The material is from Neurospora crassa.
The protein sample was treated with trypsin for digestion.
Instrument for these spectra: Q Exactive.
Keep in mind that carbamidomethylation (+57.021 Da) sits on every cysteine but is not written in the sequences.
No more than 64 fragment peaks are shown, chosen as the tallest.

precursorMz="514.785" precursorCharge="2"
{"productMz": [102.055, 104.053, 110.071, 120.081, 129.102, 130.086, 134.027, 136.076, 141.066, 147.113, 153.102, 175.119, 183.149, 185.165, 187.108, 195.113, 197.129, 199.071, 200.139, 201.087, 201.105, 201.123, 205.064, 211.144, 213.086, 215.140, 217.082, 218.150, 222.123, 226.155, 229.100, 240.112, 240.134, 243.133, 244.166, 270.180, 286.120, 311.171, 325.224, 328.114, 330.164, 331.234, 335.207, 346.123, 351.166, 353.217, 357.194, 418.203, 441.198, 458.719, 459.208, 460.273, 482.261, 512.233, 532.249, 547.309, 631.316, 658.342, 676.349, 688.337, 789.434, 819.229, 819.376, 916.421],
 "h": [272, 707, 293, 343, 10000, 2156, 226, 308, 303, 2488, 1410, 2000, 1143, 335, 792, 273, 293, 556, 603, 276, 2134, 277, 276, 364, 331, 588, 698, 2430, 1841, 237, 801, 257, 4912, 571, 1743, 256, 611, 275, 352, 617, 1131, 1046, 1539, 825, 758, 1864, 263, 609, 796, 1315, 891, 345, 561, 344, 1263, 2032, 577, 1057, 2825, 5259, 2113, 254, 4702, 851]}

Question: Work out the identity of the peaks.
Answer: 147.113 y1 +K; 218.150 y2 +A; 331.234 y3 +L; 460.273 y4 +E; 547.309 y5 +S; 676.349 y6 +E; 789.434 y7 +I; 240.134 b2 +[-17.0265]-QK; 353.217 b3 +I; 482.261 b4 +E; 129.102 y1-H2O; 130.086 y1-NH3; 200.139 y2-H2O; 201.123 y2-NH3; 658.342 y6-H2O; 330.164 y6-NH3++; 222.123 b2-H2O; 335.207 b3-H2O; 325.224 a3; 328.114 internal-ESE-H2O; 346.123 internal-ESE; 459.208 internal-IESE; 102.055 imm. E

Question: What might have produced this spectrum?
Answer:
- [-17.0265]-QKIESELAK, 0.99

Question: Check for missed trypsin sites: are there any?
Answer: 1 missed: after K2.

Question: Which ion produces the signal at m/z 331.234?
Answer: m/z 331.234 is due to y3, that is, the last 3 residues (LAK), charge 1+.

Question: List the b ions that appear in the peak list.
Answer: b2, b3 and b4.